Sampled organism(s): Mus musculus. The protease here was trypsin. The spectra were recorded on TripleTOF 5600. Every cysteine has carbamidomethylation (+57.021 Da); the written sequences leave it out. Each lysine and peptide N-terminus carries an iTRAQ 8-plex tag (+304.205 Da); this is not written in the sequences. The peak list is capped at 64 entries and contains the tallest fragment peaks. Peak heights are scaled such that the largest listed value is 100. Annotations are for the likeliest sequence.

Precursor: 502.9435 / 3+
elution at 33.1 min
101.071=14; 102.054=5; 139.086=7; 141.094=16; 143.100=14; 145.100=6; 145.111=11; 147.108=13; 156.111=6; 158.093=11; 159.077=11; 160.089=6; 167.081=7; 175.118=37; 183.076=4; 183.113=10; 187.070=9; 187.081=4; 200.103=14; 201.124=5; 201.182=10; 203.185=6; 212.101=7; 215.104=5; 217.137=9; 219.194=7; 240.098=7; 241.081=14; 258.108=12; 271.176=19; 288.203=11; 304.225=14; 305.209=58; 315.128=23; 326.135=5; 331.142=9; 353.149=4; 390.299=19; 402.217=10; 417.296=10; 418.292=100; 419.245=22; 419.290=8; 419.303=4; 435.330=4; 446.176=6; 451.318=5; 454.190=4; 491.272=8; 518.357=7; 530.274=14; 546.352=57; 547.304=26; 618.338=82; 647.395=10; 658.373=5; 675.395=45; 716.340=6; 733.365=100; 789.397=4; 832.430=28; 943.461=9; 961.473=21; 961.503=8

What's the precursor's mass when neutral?
The value is 1505.809 Da, the product of (m/z − 1.00728) and 3.

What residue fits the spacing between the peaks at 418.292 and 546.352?
The difference is 128.060, which corresponds to glutamine (Q), residue mass 128.059.

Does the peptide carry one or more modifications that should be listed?
Modifications to report: none.

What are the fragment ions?
175.12 → y1
288.20 → y2
419.25 → y3
547.30 → y4
618.34 → y5
733.37 → y6
832.43 → y7
961.47 → y8
418.29 → b1
546.35 → b2
675.40 → b3
158.09 → y1-NH3
271.18 → y2-NH3
402.22 → y3-NH3
530.27 → y4-NH3
716.34 → y6-NH3
943.46 → y8-H2O
658.37 → b3-NH3
390.30 → a1
518.36 → a2
647.40 → a3
159.08 → int. DA-CO
187.07 → int. DA
200.10 → int. AQ
215.10 → int. VD
240.10 → int. QE-H2O
258.11 → int. QE
315.13 → int. DAQ
331.14 → int. AQM
101.07 → immonium Q
102.05 → immonium E
305.21 → cleaved tag

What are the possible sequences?
#1 IQEVDAQMLR (prob. 0.99)

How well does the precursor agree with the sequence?
Calculation gives m/z 502.9466, hence an error of -6.1 ppm.